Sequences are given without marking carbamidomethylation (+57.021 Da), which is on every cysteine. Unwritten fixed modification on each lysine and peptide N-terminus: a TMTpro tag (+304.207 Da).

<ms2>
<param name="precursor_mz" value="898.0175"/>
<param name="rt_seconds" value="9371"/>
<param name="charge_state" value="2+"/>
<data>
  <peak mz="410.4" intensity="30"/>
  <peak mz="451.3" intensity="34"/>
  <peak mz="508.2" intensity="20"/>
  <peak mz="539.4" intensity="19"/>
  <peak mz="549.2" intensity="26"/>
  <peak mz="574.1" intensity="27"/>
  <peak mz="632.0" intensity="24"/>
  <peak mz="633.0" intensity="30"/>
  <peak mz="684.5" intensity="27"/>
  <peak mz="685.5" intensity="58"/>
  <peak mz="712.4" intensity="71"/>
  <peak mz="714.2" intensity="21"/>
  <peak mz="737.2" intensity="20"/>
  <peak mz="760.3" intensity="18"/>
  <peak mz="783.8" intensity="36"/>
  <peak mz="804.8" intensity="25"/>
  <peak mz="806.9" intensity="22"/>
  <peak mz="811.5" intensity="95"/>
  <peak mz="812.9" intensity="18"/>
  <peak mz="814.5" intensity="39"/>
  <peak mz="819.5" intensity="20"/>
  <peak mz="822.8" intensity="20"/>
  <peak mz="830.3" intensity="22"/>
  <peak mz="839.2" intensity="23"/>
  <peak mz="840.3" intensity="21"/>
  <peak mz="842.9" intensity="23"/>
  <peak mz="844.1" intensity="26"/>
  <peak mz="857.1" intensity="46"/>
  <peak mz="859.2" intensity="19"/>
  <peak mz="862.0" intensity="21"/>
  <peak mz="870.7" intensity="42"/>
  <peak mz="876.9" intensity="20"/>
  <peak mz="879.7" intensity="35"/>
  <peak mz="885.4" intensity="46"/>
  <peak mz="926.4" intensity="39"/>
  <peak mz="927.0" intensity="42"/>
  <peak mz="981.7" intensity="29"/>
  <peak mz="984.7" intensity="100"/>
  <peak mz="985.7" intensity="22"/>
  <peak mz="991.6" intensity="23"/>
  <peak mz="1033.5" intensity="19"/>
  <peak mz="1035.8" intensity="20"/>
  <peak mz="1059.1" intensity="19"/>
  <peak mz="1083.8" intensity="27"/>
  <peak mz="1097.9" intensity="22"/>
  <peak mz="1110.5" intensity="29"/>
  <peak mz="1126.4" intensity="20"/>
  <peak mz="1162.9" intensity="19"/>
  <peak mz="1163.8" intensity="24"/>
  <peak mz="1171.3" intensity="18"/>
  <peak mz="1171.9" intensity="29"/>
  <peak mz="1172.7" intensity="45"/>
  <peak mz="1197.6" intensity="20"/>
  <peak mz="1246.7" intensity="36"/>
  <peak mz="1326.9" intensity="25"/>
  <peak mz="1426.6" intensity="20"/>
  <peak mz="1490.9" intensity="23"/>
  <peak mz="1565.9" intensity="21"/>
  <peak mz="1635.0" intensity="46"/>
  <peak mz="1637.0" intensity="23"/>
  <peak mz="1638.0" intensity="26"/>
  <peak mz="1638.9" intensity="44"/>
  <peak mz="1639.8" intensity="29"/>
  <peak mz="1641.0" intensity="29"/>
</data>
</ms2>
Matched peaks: 451.3 = y1 +K, 685.5 = y3 +SF, 814.5 = y4 +E, 885.4 = y5 +A, 984.7 = y6 +V, 1083.8 = y7 +V, 1246.7 = y8 +Y, 549.2 = b2 +PF, 712.4 = b3 +Y, 811.5 = b4 +V, 981.7 = b6 +VA, 1110.5 = b7 +E, 1197.6 = b8 +S, 684.5 = a3, 985.7 = y6 iso1
Best hit: PFYVVAESFK, 99%
Mods: only the fixed ones; Elemental formula: C75[13C]14H133N13[15N]4O21; Calculated monoisotopic mass: 1794.0213 Da; Mass error: -0.5 ppm; Cleavages seen: 8 of 9; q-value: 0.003; Observed mass: 1794.020 Da

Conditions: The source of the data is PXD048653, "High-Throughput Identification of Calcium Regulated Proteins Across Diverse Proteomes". Sample: Homo sapiens. Sample conditions: strain: HEK293T; material: cell lysate, soluble fraction after heating; treatment: thermal gradient 42-62 °C (PISA); fraction: 3. Digestion was done with trypsin. Precursors were fragmented using CID; instrument: Orbitrap Eclipse. MS2 resolution: low (0.5 m/z tolerance).